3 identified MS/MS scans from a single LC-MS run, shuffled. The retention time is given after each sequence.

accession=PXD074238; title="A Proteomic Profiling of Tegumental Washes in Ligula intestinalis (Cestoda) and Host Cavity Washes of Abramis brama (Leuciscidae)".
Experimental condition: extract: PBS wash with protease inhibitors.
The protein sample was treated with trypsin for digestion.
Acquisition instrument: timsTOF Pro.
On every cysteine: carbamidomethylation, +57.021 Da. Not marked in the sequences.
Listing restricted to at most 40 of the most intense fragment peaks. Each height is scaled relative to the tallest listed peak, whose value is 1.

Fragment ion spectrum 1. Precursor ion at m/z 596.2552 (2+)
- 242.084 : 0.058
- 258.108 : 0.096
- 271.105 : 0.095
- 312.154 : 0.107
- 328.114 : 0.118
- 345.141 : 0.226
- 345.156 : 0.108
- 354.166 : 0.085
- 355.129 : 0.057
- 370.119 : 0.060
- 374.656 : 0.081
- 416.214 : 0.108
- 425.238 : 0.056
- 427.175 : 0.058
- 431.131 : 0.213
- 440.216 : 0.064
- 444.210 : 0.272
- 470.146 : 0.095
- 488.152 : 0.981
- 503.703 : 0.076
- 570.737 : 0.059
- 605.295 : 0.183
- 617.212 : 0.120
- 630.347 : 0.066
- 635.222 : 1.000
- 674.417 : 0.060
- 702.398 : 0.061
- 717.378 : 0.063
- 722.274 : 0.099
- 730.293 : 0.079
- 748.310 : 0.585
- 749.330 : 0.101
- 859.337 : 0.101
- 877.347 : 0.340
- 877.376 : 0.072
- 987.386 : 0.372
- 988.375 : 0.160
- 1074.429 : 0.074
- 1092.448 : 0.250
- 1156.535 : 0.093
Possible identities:
#1 VSQQ(deam)LFGCDH (high)
Ion assignments: 635.222 -> y5+, 488.152 -> y4+, 748.310 -> y6+, 987.386 -> y8-H2O+, 877.347 -> y7+, 444.210 -> b4+, 1092.448 -> y9+, 345.141 -> int. SQQ(deam), 431.131 -> y3+, 988.375 -> y8-NH3+, 617.212 -> y5-H2O+, 416.214 -> a4+, 859.337 -> y7-H2O+, 258.108 -> int. QQ(deam), 271.105 -> y2+, 470.146 -> y4-H2O+, 374.656 -> y6++, 730.293 -> y6-H2O+, 1074.429 -> y9-H2O+, 427.175 -> b4-NH3+
tR = 32.4 min

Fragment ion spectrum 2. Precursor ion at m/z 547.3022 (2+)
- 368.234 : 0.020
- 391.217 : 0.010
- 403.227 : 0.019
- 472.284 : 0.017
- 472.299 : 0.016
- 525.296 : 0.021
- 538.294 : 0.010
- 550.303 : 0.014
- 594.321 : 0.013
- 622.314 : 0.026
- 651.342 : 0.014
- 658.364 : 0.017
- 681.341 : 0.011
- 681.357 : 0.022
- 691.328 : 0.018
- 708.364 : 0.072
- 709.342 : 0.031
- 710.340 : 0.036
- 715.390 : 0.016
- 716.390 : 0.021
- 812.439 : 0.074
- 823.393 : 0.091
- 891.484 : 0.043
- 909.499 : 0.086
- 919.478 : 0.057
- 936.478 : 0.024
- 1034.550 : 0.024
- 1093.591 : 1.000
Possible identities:
#1 (fo)-RPPGWSPLR (fairly high)
Ion assignments: 1093.591 -> parent+, 909.499 -> y8+, 812.439 -> y7+, 919.478 -> b8+, 891.484 -> y8-H2O+, 709.342 -> b6+, 622.314 -> b5+, 368.234 -> y3-NH3+, 691.328 -> b6-H2O+, 658.364 -> y5+, 472.284 -> y4+, 715.390 -> y6+, 538.294 -> parent-H2O++
tR = 39.1 min

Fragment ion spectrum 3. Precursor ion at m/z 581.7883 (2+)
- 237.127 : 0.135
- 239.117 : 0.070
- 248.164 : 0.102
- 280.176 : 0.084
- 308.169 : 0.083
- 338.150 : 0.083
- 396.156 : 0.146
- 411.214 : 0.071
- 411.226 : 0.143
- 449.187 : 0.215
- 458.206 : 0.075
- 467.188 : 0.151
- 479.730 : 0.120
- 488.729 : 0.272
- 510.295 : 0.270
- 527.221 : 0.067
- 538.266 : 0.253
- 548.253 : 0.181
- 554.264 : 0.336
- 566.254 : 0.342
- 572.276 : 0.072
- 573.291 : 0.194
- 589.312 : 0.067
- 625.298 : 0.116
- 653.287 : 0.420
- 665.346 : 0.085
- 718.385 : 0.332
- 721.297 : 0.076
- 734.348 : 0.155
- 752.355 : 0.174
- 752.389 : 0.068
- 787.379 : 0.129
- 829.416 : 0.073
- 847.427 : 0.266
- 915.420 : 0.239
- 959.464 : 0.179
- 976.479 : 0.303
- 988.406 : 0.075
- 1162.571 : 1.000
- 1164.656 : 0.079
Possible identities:
#1 SVEEHAVYTK (high)
Ion assignments: 1162.571 -> parent+, 653.287 -> b6+, 718.385 -> y6+, 976.479 -> y8+, 510.295 -> y4+, 847.427 -> y7+, 538.266 -> y9++, 915.420 -> b8+, 959.464 -> y8-NH3+, 752.355 -> b7+, 734.348 -> b7-H2O+, 467.188 -> int. EEHA, 411.226 -> y3+, 479.730 -> y8-H2O++, 248.164 -> y2+, 308.169 -> int. HAV, 458.206 -> b8++, 829.416 -> y7-H2O+
tR = 15.0 min